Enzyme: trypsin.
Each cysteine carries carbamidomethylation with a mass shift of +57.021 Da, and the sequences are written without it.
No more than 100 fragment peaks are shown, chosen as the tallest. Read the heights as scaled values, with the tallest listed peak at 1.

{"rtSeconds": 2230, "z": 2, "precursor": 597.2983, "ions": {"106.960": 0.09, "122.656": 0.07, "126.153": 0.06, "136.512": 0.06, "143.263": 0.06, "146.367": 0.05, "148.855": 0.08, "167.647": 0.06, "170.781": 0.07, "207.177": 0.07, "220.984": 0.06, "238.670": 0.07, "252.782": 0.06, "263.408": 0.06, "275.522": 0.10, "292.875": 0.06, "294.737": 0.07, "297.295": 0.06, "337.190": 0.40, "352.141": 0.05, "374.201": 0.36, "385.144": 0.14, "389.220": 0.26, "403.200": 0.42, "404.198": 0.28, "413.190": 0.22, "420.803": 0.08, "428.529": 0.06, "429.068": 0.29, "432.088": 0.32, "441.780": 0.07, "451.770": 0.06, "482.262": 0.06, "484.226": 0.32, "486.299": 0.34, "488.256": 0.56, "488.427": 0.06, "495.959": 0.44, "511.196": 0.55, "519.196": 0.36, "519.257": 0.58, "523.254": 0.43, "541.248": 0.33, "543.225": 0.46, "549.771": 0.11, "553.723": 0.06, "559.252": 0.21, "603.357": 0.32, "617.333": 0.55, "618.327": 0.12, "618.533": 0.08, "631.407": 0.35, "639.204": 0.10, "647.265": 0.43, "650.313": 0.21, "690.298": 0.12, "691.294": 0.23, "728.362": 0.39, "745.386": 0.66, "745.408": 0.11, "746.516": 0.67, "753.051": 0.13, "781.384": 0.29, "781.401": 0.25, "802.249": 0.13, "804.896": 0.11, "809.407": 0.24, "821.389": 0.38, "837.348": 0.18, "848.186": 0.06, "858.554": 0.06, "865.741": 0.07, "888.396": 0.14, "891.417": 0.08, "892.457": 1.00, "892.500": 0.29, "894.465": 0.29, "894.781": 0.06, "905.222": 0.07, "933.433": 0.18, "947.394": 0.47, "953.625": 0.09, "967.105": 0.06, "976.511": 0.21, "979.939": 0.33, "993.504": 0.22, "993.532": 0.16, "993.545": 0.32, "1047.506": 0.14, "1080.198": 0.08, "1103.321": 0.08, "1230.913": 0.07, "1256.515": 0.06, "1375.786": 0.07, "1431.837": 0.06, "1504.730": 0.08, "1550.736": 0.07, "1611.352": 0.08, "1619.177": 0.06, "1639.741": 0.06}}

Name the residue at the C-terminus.
Lysine [K].

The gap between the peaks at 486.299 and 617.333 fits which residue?
The gap comes to 131.034. The residue that fits is methionine (M), residue mass 131.040.

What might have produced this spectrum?
- EATFQMELPK: 0.99

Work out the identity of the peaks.
y4+ 486.299
y8-H2O++ 488.256
b5-H2O+ 559.252
y5+ 617.333
b6-H2O+ 690.298
y6-NH3+ 728.362
y6+ 745.386
b7+ 837.348
y7+ 892.457
y8+ 993.504
y9-NH3+ 1047.506

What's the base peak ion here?
That peak, m/z 892.457, is y7+: the last 7 residues (FQMELPK), charge 1+.

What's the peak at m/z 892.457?
For m/z 892.457, the assignment is y7+: the last 7 residues (FQMELPK), charge 1+.

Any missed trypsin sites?
Count: 0.